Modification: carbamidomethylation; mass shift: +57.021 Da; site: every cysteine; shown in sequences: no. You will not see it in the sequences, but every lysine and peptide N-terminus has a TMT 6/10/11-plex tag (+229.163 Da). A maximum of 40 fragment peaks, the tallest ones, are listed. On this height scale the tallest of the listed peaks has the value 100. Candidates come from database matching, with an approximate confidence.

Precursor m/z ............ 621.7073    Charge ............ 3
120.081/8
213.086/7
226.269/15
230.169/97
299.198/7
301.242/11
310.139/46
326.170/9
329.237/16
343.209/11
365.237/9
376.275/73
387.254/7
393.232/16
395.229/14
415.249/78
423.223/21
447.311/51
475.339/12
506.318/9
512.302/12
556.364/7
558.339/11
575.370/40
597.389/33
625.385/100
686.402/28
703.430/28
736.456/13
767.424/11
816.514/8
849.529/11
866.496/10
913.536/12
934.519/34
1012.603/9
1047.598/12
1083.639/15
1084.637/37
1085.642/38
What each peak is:
y_1	376.275
y_2	447.311
y_3	575.370
y_4	703.430
y_5	816.514
b_2	415.249
b_3	512.302
b_4	625.385
b_7	934.519
b_8	1047.598
y_3-NH3	558.339
y_4-NH3	686.402
a_2	387.254
a_4	597.389
internal PD	213.086
internal PPD	310.139
internal PDL	326.170
internal LPPD	423.223
cleaved tag	230.169
Suggested sequence: GQPLPPDLLQQAK (prob. 0.99)
Mods: only the fixed ones
Chemical formula: C79[13C]8H145N19[15N]2O23
Backbone bonds with an ion: 9 of 12
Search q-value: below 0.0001
Protein: Multifunctional protein CAD (CAD, P27708)
Protein's organism: Homo sapiens
Residues the ladder does not order: G1-Q2, P5-D7

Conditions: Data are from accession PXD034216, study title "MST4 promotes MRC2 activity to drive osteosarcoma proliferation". Biological source: Homo sapiens. The sample: strain: SaOS-2; material: osteosarcoma cells; tmt mix: MST4 overexpression and empty vector control, three replicates each. The proteins were cleaved with trypsin. Spectra from Orbitrap Fusion, fragmentation method HCD.